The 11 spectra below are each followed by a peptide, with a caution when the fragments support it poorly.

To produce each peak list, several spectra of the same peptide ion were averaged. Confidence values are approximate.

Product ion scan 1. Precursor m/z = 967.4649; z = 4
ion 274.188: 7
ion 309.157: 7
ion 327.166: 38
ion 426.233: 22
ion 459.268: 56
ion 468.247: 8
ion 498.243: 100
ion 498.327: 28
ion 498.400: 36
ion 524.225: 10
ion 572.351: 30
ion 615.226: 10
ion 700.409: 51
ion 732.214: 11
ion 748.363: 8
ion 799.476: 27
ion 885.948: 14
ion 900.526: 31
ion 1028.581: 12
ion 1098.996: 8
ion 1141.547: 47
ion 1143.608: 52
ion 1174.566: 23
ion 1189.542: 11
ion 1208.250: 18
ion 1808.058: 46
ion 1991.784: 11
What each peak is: y4 = 459.268, y10 = 1143.608, y6 = 700.409, y8 = 900.526, y5 = 572.351, y7 = 799.476, y9 = 1028.581, y2 = 274.188
Candidates: {"T[Phospho]TTVN[Deamidated]GGTVHFKGEVVNAAC[Carbamidomethyl]AVDAGSVDQTVQLGQVR": "50%", "T[Phospho]TTVNGGTVHFKGEVVN[Deamidated]AAC[Carbamidomethyl]AVDAGSVDQTVQLGQVR": "10%", "TTTVNGGTVHFKGEVVN[Deamidated]AAC[Carbamidomethyl]AVDAGS[Phospho]VDQTVQLGQVR": "10%", "TTT[Phospho]VNGGTVHFKGEVVN[Deamidated]AAC[Carbamidomethyl]AVDAGSVDQTVQLGQVR": "5%", "something unlisted": "25%"}

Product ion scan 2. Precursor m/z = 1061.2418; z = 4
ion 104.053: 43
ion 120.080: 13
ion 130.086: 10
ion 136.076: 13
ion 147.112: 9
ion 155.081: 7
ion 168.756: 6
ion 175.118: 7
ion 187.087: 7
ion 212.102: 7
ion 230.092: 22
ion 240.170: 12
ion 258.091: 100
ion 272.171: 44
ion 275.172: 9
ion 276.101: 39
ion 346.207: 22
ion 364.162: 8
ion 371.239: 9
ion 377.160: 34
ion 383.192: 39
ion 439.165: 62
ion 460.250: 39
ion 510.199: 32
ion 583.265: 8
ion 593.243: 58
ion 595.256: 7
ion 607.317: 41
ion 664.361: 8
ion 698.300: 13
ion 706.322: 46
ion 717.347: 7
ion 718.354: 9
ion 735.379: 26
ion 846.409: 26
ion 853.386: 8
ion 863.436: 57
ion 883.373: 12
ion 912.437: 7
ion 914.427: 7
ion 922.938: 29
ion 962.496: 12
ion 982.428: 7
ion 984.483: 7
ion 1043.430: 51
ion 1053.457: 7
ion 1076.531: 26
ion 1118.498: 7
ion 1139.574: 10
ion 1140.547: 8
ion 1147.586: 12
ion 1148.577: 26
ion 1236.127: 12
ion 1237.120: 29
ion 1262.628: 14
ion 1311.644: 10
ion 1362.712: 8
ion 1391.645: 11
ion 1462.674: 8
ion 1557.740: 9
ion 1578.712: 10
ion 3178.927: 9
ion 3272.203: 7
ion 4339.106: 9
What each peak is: y7 = 863.436, imm. M = 104.053, y5 = 607.317, internal-N[Deamidated]PGI = 383.192, y4 = 460.250, y17++ = 922.938, y9 = 1076.531, y6 = 735.379, y7-NH3 = 846.409, y3 = 346.207, y11 = 1262.628, imm. Y = 136.076, imm. F = 120.080, y10 = 1147.586, y8 = 962.496, y12 = 1391.645, b14 = 1578.712, y1-NH3 = 130.086, y2 = 275.172, y6-NH3 = 718.354, y1 = 147.112, y13 = 1462.674, internal-PGIDAE = 583.265, y17-NH3++ = 914.427
Candidates: {"[Acetyl]-TMYATLEEAIDAAREEFLADN[Deamidated]PGIDAEN[Deamidated]ANVQQFNAQK": "85%", "something unlisted": "15%"}
Molecular formula: C182H277N47O68S; Monoisotopic mass: 4240.9383 Da; Backbone bonds with an ion: 15 of 37; Residues the ladder does not order: T1-R14, E15-N21, P22-D25

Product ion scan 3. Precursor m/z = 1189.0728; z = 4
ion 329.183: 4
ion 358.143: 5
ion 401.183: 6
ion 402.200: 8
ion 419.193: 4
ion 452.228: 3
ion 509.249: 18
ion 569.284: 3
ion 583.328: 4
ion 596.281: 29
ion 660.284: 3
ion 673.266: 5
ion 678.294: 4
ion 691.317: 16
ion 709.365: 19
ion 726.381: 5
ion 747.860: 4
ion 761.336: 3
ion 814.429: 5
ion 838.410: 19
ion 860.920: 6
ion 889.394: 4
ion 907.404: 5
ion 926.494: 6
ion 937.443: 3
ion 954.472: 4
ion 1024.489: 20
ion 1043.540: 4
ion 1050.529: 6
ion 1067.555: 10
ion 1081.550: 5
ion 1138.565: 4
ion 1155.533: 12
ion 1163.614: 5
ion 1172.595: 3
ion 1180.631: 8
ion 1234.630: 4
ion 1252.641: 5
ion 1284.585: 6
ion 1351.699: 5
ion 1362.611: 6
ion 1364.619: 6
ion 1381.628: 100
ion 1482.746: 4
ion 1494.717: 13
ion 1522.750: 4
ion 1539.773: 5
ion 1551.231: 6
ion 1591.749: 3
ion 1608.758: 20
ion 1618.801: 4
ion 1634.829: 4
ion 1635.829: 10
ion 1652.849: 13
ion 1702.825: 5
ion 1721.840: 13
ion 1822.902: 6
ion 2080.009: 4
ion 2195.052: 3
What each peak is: y11 = 1381.628, y5 = 596.281, y8 = 1024.489, y13 = 1608.758, y6 = 709.365, y7 = 838.410, y4 = 509.249, y11++ = 691.317, b16 = 1652.849, y14 = 1721.840, y12 = 1494.717, y9 = 1155.533, b16-NH3 = 1635.829, b10 = 1067.555, b4 = 402.200, b11 = 1180.631, y15 = 1822.902, b10-NH3 = 1050.529, y10 = 1284.585, y28++ = 1551.231, b7 = 726.381, internal-PEM = 358.143, b15 = 1539.773, b11-NH3 = 1163.614, internal-PEMWE = 673.266, b13 = 1351.699, internal-PYGT = 419.193, b14 = 1482.746, b15-NH3 = 1522.750, internal-TLN = 329.183, b9 = 954.472, b16-H2O = 1634.829, y12++ = 747.860, y19 = 2195.052, y3 = 452.228, b9-NH3 = 937.443
Candidates: {"SSINPNLNNILGNMGLPYGTMGATQN[Deamidated]GSLTLNLPEMWEISGYNR": "99%"}
Molecular formula: C205H322N56O68S3; Monoisotopic mass: 4752.2622 Da; Backbone bonds with an ion: 23 of 43; Residues the ladder does not order: S1-N4, P5-L7, G12-N13, P17-Q25, N26-L29, Y42-R44

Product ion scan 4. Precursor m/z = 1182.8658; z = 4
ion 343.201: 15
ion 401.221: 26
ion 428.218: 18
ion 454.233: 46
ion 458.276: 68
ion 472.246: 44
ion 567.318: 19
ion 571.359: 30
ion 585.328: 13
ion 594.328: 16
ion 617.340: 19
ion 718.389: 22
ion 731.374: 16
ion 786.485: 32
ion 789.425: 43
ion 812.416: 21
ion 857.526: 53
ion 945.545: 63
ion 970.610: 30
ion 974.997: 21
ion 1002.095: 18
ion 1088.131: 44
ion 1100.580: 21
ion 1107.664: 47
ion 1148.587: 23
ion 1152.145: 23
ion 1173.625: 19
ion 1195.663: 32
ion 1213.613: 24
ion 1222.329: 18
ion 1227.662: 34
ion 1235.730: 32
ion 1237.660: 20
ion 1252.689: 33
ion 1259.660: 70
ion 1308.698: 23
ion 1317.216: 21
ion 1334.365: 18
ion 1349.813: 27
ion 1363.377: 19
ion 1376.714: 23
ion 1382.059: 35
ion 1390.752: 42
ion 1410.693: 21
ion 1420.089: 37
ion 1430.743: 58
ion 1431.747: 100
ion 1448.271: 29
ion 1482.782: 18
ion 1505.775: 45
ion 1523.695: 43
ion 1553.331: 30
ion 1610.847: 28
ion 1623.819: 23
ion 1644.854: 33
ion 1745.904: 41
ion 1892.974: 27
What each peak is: y4 = 458.276, y18++ = 945.545, y8 = 857.526, y10 = 1107.664, b5-H2O = 454.233, b5 = 472.246, y26++ = 1390.752, y39+++ = 1382.059, y34+++ = 1227.662, y24++ = 1252.689, y7 = 786.485, y23++ = 1195.663, y11 = 1235.730, y9 = 970.610, y29++ = 1553.331, y5 = 571.359, y27++ = 1448.271, b23++ = 1213.613, b16 = 1623.819, y22++ = 1152.145, y25-NH3++ = 1308.698, b14 = 1410.693, y25++ = 1317.216, b16++ = 812.416, b19++ = 974.997, b6-H2O = 567.318, y19++ = 1002.095, b4 = 343.201, b6 = 585.328
Candidates: {"TIAGEIGSSTMPHKVNPIDFENSEGNLGLSNAVLQHLASKLPVSR": "90%"}
Molecular formula: C205H335N59O67S; Monoisotopic mass: 4727.4341 Da; Backbone bonds with an ion: 21 of 44; Residues the ladder does not order: T1-G4, G7-M11, P12-K14, V15-N16, P17-I18, E24-N26, G28-L34, S39-K40, P42-R45

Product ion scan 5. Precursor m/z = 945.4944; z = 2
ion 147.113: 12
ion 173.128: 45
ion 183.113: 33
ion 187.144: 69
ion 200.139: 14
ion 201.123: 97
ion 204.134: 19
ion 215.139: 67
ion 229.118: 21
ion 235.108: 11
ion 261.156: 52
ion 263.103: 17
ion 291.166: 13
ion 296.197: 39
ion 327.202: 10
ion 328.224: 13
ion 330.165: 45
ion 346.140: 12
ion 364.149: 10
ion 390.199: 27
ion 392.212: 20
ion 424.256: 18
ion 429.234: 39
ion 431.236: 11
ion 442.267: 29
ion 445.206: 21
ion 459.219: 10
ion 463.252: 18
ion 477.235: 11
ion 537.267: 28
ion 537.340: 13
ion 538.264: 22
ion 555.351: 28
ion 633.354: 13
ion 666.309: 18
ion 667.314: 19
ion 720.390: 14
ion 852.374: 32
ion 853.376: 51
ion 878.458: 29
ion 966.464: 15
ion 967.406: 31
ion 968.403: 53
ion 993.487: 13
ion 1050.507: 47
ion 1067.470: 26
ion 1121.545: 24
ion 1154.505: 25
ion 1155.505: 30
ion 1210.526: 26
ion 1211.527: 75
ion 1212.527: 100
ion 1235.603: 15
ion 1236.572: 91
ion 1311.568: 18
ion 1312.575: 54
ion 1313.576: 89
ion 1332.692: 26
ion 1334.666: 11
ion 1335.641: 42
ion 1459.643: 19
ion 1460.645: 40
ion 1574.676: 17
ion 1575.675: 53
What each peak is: y14 = 1236.572, a2 = 187.144, b2 = 215.139, y12 = 1050.507, y15 = 1335.641, b4 = 442.267, y10 = 878.458, b5 = 555.351, y13 = 1121.545, y4 = 392.212, y2 = 204.134, y5 = 463.252, b4-H2O = 424.256, y8 = 720.390, b3 = 328.224, y11 = 993.487, y7 = 633.354, b5-H2O = 537.340, y3 = 291.166, y1 = 147.113, internal-NLV = 327.202
Candidates: {"TILNLVN[Deamidated]AGN[Deamidated]SASGLATSGK": "99%"}
Molecular formula: C79H136N22O31; Monoisotopic mass: 1888.9742 Da; Backbone bonds with an ion: 16 of 19; Residues the ladder does not order: T1-I2, S11-A12, G14-L15

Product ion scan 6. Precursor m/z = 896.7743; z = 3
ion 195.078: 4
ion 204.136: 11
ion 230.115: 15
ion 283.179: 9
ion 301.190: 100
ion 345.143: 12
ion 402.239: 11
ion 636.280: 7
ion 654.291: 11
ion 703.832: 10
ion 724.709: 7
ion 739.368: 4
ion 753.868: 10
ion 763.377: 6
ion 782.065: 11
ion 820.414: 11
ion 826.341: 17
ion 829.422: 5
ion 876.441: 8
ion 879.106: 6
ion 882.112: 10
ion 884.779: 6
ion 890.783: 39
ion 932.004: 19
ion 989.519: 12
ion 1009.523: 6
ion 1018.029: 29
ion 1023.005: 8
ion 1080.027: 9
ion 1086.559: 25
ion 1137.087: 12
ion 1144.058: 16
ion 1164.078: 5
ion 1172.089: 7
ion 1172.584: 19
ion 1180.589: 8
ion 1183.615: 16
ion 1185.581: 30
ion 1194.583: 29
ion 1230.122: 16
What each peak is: y3 = 301.190, prec-H2O+++ = 890.783, b23-H2O++ = 1185.581, y20++ = 1018.029, b23++ = 1194.583, y11 = 1086.559, y18++ = 932.004, b8 = 826.341, b22++ = 1144.058, y24++ = 1230.122, y12 = 1183.615, b2 = 230.115, y22++ = 1137.087, b3 = 345.143, y19++ = 989.519, y24+++ = 820.414, b6 = 654.291, y23+++ = 782.065, y4 = 402.239, y2 = 204.136, b13++ = 703.832, b21++ = 1080.027, y3-H2O = 283.179, b20++ = 1023.005, b6-H2O = 636.280, y20-NH3++ = 1009.523, y8 = 829.422, y23-NH3++ = 1164.078
Candidates: {"TQDATHGN[Deamidated]SLSHRVPGSIGQNQTPGK": "99%"}
Molecular formula: C110H178N38O41; Monoisotopic mass: 2687.3012 Da; Backbone bonds with an ion: 15 of 25; Residues the ladder does not order: T1-Q2, T5-H6, S9-R13, G16-I18, G19-Q20, G25-K26

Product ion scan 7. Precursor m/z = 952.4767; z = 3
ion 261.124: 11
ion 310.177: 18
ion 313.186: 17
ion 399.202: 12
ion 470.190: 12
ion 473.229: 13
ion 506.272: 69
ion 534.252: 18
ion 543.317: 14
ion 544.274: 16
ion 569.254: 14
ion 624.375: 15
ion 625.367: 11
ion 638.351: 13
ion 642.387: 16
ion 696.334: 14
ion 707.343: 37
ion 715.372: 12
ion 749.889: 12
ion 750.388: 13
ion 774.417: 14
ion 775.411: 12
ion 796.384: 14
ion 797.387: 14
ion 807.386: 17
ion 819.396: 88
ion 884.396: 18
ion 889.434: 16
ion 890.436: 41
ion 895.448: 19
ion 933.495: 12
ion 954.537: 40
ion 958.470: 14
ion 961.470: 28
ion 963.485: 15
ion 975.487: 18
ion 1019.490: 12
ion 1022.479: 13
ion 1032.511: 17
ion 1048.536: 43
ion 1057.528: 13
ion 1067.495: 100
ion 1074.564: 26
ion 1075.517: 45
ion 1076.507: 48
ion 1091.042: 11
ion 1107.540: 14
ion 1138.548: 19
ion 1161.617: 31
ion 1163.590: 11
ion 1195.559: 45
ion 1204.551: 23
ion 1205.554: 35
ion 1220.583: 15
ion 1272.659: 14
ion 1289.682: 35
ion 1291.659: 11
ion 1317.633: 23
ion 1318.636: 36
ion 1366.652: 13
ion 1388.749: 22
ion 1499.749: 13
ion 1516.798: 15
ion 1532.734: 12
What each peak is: y10 = 1076.507, y8 = 890.436, y12 = 1318.636, y11 = 1205.554, b6 = 642.387, b6-H2O = 624.375, y20++ = 1107.540, b5 = 543.317, y14 = 1532.734, y9 = 1019.490, y7 = 775.411, b6-NH3 = 625.367
Candidates: {"TTINLVPENEVLN[Deamidated]VLEGEDAETN[Deamidated]ALR": "75%", "TTINLVPEN[Deamidated]EVLNVLEGEDAETN[Deamidated]ALR": "15%"}

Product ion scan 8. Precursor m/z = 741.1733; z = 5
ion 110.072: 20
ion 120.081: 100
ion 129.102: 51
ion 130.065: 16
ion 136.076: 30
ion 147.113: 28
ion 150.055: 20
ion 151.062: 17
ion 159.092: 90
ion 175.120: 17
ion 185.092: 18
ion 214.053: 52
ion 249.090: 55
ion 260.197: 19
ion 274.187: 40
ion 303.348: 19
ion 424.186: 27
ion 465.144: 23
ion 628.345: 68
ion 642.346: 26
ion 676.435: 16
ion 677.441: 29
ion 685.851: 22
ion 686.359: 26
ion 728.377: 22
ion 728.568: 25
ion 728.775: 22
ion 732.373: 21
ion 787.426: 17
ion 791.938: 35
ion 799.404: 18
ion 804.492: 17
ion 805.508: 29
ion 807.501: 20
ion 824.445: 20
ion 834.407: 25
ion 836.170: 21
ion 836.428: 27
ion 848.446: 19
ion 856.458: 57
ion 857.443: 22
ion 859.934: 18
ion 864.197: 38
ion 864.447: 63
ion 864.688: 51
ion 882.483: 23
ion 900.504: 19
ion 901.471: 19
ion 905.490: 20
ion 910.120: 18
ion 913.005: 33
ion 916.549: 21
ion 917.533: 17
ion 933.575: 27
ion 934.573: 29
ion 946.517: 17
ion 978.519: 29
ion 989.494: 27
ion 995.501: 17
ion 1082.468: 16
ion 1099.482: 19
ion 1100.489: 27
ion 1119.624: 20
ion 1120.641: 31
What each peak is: imm. F = 120.081, imm. W = 159.092, y10++ = 628.345, y14++ = 856.458, b2 = 249.090, y2 = 274.187, y13++ = 791.938, y15++ = 913.005, y16++ = 978.519, y24+++ = 989.494, y11++ isotope = 686.359, prec-CH4SO^5 isotope = 728.568, prec-CH4SO^5 = 728.377, prec-CH4SO^5 2nd isotope = 728.775, y11++ = 685.851, imm. H = 110.072, b2-CH4SO = 185.092, y22+++ = 910.120, y16-CH4SO++ = 946.517, y1 = 175.120
Candidates: {"TM[Oxidation]LFNIHTLDWDDKMLEVLDIPREM[Oxidation]LPEVR": "90%"}
Molecular formula: C164H261N41O50S3; Monoisotopic mass: 3700.8303 Da; Backbone bonds with an ion: 11 of 29; Residues the ladder does not order: T1-M2, L3-I6, H7-T8, L9-K14, V18-L19, I21-E28

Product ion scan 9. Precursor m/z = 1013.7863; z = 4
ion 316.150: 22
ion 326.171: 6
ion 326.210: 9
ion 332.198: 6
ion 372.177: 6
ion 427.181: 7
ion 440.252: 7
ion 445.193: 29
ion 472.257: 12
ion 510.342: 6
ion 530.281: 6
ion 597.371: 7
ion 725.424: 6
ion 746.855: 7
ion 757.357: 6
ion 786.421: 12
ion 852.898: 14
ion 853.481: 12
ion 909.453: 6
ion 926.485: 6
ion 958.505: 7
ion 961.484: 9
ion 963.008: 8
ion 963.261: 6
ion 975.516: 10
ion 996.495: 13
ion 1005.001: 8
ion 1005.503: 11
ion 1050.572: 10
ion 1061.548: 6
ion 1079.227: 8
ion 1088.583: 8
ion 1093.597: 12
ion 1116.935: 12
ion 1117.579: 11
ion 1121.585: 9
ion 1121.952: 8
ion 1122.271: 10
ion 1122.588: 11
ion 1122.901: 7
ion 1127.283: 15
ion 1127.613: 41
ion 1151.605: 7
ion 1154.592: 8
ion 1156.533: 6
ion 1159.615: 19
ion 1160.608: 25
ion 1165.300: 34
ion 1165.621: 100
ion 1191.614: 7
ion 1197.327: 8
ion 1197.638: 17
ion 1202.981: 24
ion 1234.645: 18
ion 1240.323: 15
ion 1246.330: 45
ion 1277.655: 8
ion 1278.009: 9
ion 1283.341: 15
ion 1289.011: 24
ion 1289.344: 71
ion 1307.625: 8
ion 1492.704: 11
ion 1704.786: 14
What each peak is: y30+++ = 1165.621, y33+++ = 1289.344, y32+++ = 1246.330, y29+++ isotope = 1127.613, b4 = 445.193, b3 = 316.150, y29+++ = 1127.283, y28+++ = 1093.597, y7 = 853.481, y27+++ = 1050.572, b4-H2O = 427.181, y5 = 597.371, internal-EEL = 372.177, y4 = 510.342, y6 = 725.424
Candidates: {"SVEELN[Deamidated]TELLNLLREQFNLRMQAASGQLQQSHLLK": "40%", "SVEELNTELLN[Deamidated]LLREQFNLRMQAASGQLQQSHLLK": "30%", "SVEELNTELLNLLREQFN[Deamidated]LRMQAASGQLQQSHLLK": "20%"}

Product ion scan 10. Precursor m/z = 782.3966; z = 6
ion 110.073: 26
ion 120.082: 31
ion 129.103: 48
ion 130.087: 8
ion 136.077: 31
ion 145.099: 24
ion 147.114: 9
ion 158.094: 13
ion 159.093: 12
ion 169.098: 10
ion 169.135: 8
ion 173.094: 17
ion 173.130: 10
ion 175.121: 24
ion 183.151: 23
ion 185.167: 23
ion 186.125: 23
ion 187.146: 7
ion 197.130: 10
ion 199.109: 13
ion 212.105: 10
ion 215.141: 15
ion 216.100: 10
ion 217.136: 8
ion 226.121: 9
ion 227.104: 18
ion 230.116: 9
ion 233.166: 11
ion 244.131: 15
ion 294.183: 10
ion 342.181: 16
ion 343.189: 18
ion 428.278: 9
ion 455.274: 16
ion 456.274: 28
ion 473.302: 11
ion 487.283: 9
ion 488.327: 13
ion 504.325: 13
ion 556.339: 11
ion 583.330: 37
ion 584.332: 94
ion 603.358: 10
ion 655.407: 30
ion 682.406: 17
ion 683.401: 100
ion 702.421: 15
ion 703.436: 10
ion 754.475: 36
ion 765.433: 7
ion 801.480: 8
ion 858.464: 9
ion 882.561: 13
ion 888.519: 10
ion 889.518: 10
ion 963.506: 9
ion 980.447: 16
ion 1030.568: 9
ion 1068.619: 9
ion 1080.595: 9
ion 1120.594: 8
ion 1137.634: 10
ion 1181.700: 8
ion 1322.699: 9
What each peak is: y1-H2O = 129.103, imm. F = 120.082, imm. Y = 136.077, imm. H = 110.073, a2 = 145.099, b2 = 173.094, b10 = 980.447, y4 = 504.325, y2 = 294.183, y12 = 1322.699, y1 = 147.114, y1-NH3 = 130.087, y10 = 1120.594
Candidates: {"TAEGGAEHVQPITGDNIVNVLDDFRQAGYTVVTTSSEQGKPLFK": "60%", "something unlisted": "40%"}

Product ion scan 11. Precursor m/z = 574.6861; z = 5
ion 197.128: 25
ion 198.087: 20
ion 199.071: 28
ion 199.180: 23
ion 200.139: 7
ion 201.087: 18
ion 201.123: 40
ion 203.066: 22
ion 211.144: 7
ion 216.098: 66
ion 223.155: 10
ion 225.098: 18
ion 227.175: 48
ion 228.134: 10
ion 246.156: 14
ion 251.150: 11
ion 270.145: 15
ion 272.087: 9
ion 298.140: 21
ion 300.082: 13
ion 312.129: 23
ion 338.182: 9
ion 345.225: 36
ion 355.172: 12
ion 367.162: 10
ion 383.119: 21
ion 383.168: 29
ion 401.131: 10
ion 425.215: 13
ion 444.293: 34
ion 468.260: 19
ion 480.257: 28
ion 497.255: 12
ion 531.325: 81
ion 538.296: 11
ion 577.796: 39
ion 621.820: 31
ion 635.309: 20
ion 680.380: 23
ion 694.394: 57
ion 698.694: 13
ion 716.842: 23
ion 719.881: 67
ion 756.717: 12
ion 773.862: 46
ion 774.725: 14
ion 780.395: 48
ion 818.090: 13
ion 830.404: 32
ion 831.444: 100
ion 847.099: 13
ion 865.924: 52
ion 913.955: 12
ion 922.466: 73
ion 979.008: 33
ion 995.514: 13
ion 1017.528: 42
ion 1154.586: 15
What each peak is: y7 = 831.444, y5 = 531.325, y15++ = 922.466, b2 = 216.098, y6 = 694.394, y14++ = 865.924, internal-IL = 227.175, y12++ = 773.862, y8 = 1017.528, internal-SI = 201.123, y9++ = 577.796, y3 = 345.225, y4 = 444.293, y16++ = 979.008, y13++ = 830.404, internal-ASSH = 383.168, b2-NH3 = 199.071, y11++ = 716.842, internal-SSH = 312.129, internal-IL-CO = 199.180, internal-N[Deamidated]S = 203.066, b2-H2O = 198.087, y10++ = 635.309, internal-SH = 225.098, y9 = 1154.586, y2 = 246.156, internal-SSHI = 425.215, y21+++ = 818.090, y17+++ = 698.694, y22+++ = 847.099, y15-NH3++ = 913.955, y19+++ = 756.717, internal-HI = 251.150, internal-LN = 228.134, b4-NH3 = 401.131, internal-HI-CO = 223.155, internal-SHI = 338.182, internal-LN-CO = 200.139
Candidates: {"TNN[Deamidated]SIASSHILALNYDHWHYSVVAR": "95%", "TN[Deamidated]NSIASSHILALNYDHWHYSVVAR": "5%"}
Molecular formula: C128H189N37O39; Monoisotopic mass: 2868.3943 Da; Backbone bonds with an ion: 20 of 24; Residues the ladder does not order: T1-N2, I5-A6, A24-R25

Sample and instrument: This sample is of Escherichia coli origin. Dissociation method: HCD.